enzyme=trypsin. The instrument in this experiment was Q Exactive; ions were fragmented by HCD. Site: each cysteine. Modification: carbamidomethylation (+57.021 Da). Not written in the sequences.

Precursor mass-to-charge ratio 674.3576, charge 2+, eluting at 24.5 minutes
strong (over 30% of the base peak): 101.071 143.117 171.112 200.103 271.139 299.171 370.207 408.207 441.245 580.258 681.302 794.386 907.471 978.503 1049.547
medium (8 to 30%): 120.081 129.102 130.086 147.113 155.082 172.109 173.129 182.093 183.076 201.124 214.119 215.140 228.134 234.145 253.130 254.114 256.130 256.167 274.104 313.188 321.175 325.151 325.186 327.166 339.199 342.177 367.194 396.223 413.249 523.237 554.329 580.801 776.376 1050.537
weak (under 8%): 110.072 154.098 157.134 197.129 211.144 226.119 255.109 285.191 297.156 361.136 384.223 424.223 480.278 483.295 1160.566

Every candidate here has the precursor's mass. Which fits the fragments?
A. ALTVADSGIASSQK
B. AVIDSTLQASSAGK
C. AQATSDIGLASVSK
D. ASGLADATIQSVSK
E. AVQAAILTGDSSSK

The answer is E, AVQAAILTGDSSSK. The matched b and y ions number 1 for A, 2 for B, 4 for C, 2 for D and 16 for E.

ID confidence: secure
Fragment annotation: 101.071 -> Q immonium, 129.102 -> y1-H2O, 130.086 -> y1-NH3, 143.117 -> a2, 147.113 -> y1, 171.112 -> b2, 172.109 -> internal QA-CO, 197.129 -> internal LT-H2O, 200.103 -> internal QA, 215.140 -> internal LT, 228.134 -> internal VQ, 234.145 -> y2, 256.167 -> internal AAI, 271.139 -> internal QAA, 274.104 -> internal TGD, 299.171 -> b3, 321.175 -> y3, 361.136 -> internal TGDS, 370.207 -> b4, 384.223 -> internal QAAI, 408.207 -> y4, 413.249 -> a5, 424.223 -> b5-NH3, 441.245 -> b5, 523.237 -> y5, 554.329 -> b6, 580.258 -> y6, 681.302 -> y7, 776.376 -> y8-H2O, 794.386 -> y8, 907.471 -> y9, 978.503 -> y10, 1049.547 -> y11, 1160.566 -> y12-NH3